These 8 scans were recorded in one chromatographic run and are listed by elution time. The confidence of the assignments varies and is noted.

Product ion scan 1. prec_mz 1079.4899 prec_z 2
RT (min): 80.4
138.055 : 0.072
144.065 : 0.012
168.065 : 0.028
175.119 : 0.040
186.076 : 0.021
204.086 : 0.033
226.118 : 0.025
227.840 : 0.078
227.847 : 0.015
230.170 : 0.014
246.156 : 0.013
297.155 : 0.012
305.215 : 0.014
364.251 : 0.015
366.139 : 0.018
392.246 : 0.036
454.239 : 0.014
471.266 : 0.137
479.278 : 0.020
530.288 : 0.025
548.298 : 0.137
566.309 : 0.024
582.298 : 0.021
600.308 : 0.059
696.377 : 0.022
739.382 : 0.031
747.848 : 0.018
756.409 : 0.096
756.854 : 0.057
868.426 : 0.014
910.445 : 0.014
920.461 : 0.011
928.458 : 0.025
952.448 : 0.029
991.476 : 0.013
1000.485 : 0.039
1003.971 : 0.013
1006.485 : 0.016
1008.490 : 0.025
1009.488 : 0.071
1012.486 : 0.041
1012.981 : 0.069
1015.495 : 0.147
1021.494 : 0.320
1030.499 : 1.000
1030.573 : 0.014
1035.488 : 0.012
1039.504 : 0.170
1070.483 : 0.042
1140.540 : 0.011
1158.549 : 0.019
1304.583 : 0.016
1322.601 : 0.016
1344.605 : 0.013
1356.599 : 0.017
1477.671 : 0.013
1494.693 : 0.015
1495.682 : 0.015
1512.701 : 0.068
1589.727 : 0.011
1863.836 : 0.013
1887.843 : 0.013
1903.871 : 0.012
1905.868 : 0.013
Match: (tmtpro)-SSS(ph)PAGETEGDREPQAR
ID confidence: high, 90%
Not ruled out: (tmtpro)-SSSPAGET(ph)EGDREPQAR (very low, 5%)
Localization is not certain.
Matched peaks for the leading candidate: y1 at 175.119 | int(PQ) at 226.118 | y2 at 246.156 | int(PQA) at 297.155 | whole tag at 305.215 | a1 at 364.251 | b1 at 392.246 | y4-NH3 at 454.239 | y4 at 471.266 | b2 at 479.278 | b3-H3PO4 at 548.298 | y5-H2O at 582.298 | y5 at 600.308 | y6-NH3 at 739.382 | y14-H2O^2 at 747.848 | y6 at 756.409 | y14^2 at 756.854 | y8-H2O at 910.445 | y8 at 928.458 | precursor-H3PO4^2 at 1030.499 | precursor-H2O^2 at 1070.483 | y10-H2O at 1140.540 | y10 at 1158.549 | b11-H3PO4 at 1304.583 | y12 at 1344.605 | y14-H2O at 1494.693 | y14-NH3 at 1495.682 | y14 at 1512.701 | b13-H3PO4 at 1589.727

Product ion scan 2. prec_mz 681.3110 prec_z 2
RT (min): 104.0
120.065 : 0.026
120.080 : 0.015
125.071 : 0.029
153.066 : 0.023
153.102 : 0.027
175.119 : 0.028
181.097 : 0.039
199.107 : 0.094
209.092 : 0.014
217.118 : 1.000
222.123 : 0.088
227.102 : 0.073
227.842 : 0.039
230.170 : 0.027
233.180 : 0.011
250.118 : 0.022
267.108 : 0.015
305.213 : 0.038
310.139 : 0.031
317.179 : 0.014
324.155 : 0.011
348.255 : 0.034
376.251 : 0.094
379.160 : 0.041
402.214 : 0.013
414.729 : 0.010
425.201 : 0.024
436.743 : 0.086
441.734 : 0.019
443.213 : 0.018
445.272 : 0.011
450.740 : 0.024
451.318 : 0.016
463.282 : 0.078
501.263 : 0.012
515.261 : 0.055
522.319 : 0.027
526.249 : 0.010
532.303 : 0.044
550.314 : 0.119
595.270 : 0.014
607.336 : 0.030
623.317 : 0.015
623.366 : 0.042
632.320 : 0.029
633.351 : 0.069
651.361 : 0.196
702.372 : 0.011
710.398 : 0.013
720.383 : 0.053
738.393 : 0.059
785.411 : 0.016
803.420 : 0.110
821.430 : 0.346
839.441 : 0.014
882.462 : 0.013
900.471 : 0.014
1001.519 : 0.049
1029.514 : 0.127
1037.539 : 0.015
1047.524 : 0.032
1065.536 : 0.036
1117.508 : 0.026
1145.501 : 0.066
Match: (tmtpro)-ASSTST(ph)PEPT
ID confidence: very high, 98%
Matched peaks: y1 at 120.065 | y2-H2O at 199.107 | int(PE-H2O) at 209.092 | y2 at 217.118 | int(PE) at 227.102 | whole tag at 305.213 | int(PEP) at 324.155 | a1 at 348.255 | b1 at 376.251 | y4-H2O at 425.201 | y4 at 443.213 | b2-H2O at 445.272 | b2 at 463.282 | a3 at 522.319 | y5-H3PO4 at 526.249 | b3-H2O at 532.303 | b3 at 550.314 | a4 at 623.366 | precursor-H3PO4^2 at 632.320 | b4-H2O at 633.351 | b4 at 651.361 | a5 at 710.398 | b5-H2O at 720.383 | b5 at 738.393 | b6-H3PO4 at 821.430 | b8-H3PO4 at 1047.524 | a8 at 1117.508 | b8 at 1145.501

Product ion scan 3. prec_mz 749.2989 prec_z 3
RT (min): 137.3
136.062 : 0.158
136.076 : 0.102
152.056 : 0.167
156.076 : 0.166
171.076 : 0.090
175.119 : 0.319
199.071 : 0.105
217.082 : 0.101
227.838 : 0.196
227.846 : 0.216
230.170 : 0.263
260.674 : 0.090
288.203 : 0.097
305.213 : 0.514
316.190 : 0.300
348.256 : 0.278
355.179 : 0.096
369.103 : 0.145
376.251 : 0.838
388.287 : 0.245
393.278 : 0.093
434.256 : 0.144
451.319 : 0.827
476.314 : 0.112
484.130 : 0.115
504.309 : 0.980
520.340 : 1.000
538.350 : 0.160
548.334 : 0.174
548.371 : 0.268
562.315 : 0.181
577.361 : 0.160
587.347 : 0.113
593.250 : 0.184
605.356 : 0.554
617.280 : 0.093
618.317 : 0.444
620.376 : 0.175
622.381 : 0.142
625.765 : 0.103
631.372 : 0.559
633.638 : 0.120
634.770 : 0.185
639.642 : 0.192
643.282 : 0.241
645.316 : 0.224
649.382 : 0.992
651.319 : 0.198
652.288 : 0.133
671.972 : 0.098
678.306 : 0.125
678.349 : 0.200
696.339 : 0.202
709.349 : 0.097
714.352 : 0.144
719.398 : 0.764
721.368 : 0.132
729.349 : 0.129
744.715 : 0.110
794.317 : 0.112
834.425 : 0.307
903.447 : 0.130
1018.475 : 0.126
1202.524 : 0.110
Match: (tmtpro)-AQTNDS(ph)DS(ph)DTES(ph)K(tmtpro)
ID confidence: moderate, 65%
Not ruled out: (tmtpro)-AQTNDS(ph)DSDT(ph)ES(ph)K(tmtpro) (very low, 25%); (tmtpro)-AQTNDSDS(ph)DT(ph)ES(ph)K(tmtpro) (very low, 5%)
Localization is not certain.
Matched peaks for the leading candidate: int(DT-H2O) at 199.071 | int(DT) at 217.082 | y2-H3PO4^2 at 260.674 | whole tag at 305.213 | a1 at 348.256 | b1 at 376.251 | y1 at 451.319 | a2 at 476.314 | b2 at 504.309 | y2-H3PO4 at 520.340 | a3 at 577.361 | b3-H2O at 587.347 | b3 at 605.356 | y2 at 618.317 | y3-H3PO4 at 649.382 | b4 at 719.398 | y3-H2O at 729.349 | b5 at 834.425 | b6-H3PO4 at 903.447 | b7-H3PO4 at 1018.475

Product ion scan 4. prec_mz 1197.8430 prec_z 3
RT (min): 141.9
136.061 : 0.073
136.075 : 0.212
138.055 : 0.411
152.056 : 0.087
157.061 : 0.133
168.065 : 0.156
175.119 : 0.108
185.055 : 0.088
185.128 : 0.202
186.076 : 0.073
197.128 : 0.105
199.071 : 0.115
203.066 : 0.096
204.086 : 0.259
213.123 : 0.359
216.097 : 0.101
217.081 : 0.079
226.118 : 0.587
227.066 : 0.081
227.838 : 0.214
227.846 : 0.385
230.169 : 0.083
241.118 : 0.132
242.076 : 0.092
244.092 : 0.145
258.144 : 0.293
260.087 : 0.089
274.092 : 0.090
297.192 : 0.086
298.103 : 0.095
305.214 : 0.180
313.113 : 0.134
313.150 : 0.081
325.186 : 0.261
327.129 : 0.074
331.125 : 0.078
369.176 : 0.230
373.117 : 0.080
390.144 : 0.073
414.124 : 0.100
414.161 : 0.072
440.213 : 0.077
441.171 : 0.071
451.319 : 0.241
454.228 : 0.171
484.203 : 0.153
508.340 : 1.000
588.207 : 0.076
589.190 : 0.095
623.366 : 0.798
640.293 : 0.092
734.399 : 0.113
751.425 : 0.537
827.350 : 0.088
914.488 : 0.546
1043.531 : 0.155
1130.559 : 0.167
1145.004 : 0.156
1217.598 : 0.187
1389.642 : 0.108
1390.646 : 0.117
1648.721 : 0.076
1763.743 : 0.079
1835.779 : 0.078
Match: (tmtpro)-DSQQGGMES(ph)PQVEADSGDGDSSEYQDGK(tmtpro)
ID confidence: moderate, 80%
Not ruled out: (tmtpro)-DS(ph)QQGGMESPQVEADSGDGDSSEYQDGK(tmtpro) (very low, 10%)
Localization is not certain.
Matched peaks for the leading candidate: immonium Y at 136.075 | int(DSG-H2O) at 242.076 | int(DSG) at 260.087 | whole tag at 305.214 | int(PQV) at 325.186 | int(ADSG) at 331.125 | y1 at 451.319 | int(PQVE) at 454.228 | y2 at 508.340 | y3 at 623.366 | int(PQVEAD) at 640.293 | y4-NH3 at 734.399 | y4 at 751.425 | y5 at 914.488 | y6 at 1043.531 | y7 at 1130.559 | y8 at 1217.598 | y10 at 1389.642 | y10 M+1 at 1390.646 | y13 at 1648.721 | y14 at 1763.743

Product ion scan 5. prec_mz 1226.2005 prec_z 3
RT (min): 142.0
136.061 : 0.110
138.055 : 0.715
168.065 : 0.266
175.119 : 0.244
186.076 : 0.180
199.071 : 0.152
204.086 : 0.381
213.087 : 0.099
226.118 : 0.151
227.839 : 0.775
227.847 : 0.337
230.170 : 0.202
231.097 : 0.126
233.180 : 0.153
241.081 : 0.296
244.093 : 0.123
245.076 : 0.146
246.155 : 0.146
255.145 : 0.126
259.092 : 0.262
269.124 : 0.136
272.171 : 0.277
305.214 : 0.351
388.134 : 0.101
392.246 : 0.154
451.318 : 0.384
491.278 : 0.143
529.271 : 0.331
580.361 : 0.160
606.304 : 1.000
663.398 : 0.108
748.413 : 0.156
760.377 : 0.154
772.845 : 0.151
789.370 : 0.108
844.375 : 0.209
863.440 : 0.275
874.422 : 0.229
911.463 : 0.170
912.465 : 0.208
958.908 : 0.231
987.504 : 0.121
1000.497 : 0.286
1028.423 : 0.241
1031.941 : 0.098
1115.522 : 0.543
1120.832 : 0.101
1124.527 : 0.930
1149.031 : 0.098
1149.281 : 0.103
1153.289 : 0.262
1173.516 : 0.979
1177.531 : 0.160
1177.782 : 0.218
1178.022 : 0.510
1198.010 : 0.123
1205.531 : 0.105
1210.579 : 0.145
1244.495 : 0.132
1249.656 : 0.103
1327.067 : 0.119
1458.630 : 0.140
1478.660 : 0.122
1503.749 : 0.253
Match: (tmtpro)-SQLDDHPESDDEENFIDANDDEDM(ox)EK(tmtpro)
ID confidence: high, 90%
Matched peaks: whole tag at 305.214 | b1 at 392.246 | y1 at 451.318 | y2 at 580.361 | y3-CH4SO at 663.398 | b4 at 748.413 | b5 at 863.440 | b6 at 1000.497 | b15^2 at 1031.941

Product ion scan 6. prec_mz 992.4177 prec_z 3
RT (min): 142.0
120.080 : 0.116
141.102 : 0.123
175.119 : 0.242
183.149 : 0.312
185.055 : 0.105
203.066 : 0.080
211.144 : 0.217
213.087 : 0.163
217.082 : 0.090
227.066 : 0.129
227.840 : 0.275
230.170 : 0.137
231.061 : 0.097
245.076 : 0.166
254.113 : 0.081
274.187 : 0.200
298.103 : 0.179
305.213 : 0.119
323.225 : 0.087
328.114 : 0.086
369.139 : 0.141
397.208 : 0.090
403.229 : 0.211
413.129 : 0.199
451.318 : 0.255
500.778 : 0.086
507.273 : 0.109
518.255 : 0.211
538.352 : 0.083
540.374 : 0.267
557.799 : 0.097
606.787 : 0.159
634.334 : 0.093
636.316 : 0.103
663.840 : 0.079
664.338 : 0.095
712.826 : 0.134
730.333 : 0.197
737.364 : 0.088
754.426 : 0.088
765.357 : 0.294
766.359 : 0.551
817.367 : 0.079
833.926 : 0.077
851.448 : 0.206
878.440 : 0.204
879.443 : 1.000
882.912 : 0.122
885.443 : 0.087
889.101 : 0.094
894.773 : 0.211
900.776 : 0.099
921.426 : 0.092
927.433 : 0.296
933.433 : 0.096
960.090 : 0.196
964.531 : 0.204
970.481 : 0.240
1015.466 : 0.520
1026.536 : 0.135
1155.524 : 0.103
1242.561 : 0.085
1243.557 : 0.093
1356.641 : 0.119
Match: (tmtpro)-SRSLS(ph)NS(ph)NPDISGT(ph)PTSPDDEVR
ID confidence: very low, 25%
Not ruled out: (tmtpro)-S(ph)RSLS(ph)NSNPDISGT(ph)PTSPDDEVR (very low, 20%); (tmtpro)-S(ph)RSLSNS(ph)NPDISGT(ph)PTSPDDEVR (very low, 15%); (tmtpro)-S(ph)RS(ph)LSNSNPDISGT(ph)PTSPDDEVR (very low, 10%); other (very low, 30%)
Localization is not certain.
Matched peaks for the leading candidate: y1 at 175.119 | y2 at 274.187 | whole tag at 305.213 | y3 at 403.229 | y4 at 518.255 | b8-H3PO4^2 at 606.787 | b10-H3PO4^2 at 712.826 | y6 at 730.333 | y7 at 817.367 | y9 at 1015.466 | y11-H3PO4 at 1155.524 | y12-H3PO4 at 1242.561 | y12-H3PO4 M+1 at 1243.557

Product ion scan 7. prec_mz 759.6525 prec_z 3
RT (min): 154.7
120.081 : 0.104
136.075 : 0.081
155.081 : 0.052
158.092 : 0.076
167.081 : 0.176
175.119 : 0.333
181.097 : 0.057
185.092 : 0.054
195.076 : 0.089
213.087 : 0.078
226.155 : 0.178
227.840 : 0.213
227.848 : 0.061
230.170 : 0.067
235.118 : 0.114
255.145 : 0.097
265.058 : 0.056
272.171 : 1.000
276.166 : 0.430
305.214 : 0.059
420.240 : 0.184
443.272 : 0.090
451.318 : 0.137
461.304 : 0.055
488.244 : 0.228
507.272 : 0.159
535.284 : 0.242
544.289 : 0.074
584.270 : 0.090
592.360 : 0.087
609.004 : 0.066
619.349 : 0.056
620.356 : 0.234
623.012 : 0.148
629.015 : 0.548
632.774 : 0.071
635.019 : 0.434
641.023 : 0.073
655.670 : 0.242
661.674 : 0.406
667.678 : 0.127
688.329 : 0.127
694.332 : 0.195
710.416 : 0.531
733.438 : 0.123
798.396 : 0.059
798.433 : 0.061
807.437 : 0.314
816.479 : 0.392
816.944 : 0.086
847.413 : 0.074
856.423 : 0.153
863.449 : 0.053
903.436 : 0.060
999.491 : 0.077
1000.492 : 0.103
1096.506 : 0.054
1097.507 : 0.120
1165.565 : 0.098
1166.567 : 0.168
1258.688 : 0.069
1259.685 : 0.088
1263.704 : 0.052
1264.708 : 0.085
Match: (tmtpro)-DSLIT(ph)PHVS(ph)RS(ph)ST(ph)PR
ID confidence: low, 40%
Not ruled out: (tmtpro)-DSLIT(ph)PHVS(ph)RSS(ph)T(ph)PR (very low, 25%); (tmtpro)-DSLIT(ph)PHVSRS(ph)S(ph)T(ph)PR (very low, 20%)
Localization is not certain.
Matched peaks for the leading candidate: y1-NH3 at 158.092 | y1 at 175.119 | y2-NH3 at 255.145 | y2 at 272.171 | whole tag at 305.214 | b1 at 420.240 | b2 at 507.272 | a3 at 592.360 | b3 at 620.356 | b4 at 733.438 | b5-H3PO4 at 816.479

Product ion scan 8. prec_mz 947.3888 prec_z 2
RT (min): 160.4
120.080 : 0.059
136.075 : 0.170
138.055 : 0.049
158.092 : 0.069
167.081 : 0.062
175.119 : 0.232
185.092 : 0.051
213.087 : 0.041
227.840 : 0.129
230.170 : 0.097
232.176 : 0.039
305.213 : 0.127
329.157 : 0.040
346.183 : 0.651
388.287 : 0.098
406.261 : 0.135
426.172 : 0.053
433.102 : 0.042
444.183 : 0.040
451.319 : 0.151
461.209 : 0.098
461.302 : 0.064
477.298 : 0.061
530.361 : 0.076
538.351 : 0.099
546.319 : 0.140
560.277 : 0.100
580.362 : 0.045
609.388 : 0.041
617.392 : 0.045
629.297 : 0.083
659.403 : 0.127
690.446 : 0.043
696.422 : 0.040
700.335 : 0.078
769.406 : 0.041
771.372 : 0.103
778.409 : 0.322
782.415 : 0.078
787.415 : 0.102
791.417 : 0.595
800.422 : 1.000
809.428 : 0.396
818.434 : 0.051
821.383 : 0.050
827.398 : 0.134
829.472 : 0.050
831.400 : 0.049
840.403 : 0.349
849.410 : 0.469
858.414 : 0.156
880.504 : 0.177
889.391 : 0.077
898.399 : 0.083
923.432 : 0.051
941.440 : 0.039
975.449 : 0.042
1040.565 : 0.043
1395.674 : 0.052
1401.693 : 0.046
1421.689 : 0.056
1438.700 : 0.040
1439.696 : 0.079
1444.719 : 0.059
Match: (tmtpro)-TAS(ph)LT(ph)SAAS(ph)VDGNR
ID confidence: high, 90%
Not ruled out: (tmtpro)-TAS(ph)LTS(ph)AAS(ph)VDGNR (very low, 10%)
Localization is not certain.
Matched peaks for the leading candidate: y1-NH3 at 158.092 | y1 at 175.119 | whole tag at 305.213 | y3-NH3 at 329.157 | y3 at 346.183 | b1 at 406.261 | y8-H2O^2 at 426.172 | y4-NH3 at 444.183 | y4 at 461.209 | b2 at 477.298 | b3-H3PO4 at 546.319 | y5 at 560.277 | y6-H3PO4 at 629.297 | b4-H3PO4 at 659.403 | y7-H3PO4 at 700.335 | y8-H3PO4 at 771.372 | precursor-H3PO4^2 at 898.399

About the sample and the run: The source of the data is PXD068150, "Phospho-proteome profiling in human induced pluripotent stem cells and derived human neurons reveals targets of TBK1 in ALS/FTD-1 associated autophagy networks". Sample organism: Homo sapiens. Recorded for this sample: method: TMTpro 18-plex, Orbitrap HCD MS2. Digestion enzyme: trypsin. Precursor fragmentation: HCD.